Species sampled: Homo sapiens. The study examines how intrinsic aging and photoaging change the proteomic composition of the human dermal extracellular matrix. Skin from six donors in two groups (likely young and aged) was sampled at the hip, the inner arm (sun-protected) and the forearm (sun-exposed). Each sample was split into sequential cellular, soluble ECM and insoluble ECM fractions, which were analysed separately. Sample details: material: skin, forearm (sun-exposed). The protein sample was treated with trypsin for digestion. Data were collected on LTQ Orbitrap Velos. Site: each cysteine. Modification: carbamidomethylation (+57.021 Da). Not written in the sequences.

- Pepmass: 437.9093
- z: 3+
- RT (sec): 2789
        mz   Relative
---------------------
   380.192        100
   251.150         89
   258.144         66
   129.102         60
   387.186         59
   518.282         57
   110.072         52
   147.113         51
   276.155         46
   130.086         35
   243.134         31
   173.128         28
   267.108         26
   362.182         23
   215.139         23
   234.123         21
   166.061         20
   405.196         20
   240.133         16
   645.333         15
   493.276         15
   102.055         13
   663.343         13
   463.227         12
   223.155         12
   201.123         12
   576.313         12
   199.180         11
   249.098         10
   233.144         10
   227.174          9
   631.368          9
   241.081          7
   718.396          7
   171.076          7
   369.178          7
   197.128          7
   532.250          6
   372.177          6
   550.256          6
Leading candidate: LHELTSLLEEK (prob. 99%)
Formula: C58H98N14O20 | Precursor mass error: -1.6 ppm | Explained intensity: 88% | Bond coverage: 9 of 10 | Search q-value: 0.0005 | Protein's organism: Homo sapiens | Neutral mass: 1310.706 Da | Order not fixed by the main ion series: L1-H2
Fragment annotation: 147.113 -> y(1), 276.155 -> y(2), 405.196 -> y(3), 518.282 -> y(4), 631.368 -> y(5), 718.396 -> y(6), 251.150 -> b(2), 380.192 -> b(3), 493.276 -> b(4), 129.102 -> y(1)-H2O, 130.086 -> y(1)-NH3, 258.144 -> y(2)-H2O, 387.186 -> y(3)-H2O, 362.182 -> b(3)-H2O, 576.313 -> b(5)-H2O, 663.343 -> b(6)-H2O, 223.155 -> a(2), 173.128 -> int SL-CO, 197.128 -> int LT-H2O, 199.180 -> int LL-CO, 201.123 -> int SL, 215.139 -> int LT, 227.174 -> int LL, 243.134 -> int EL, 249.098 -> int HE-H2O, 267.108 -> int HE, 372.177 -> int LEE, 102.055 -> E immonium, 110.072 -> H immonium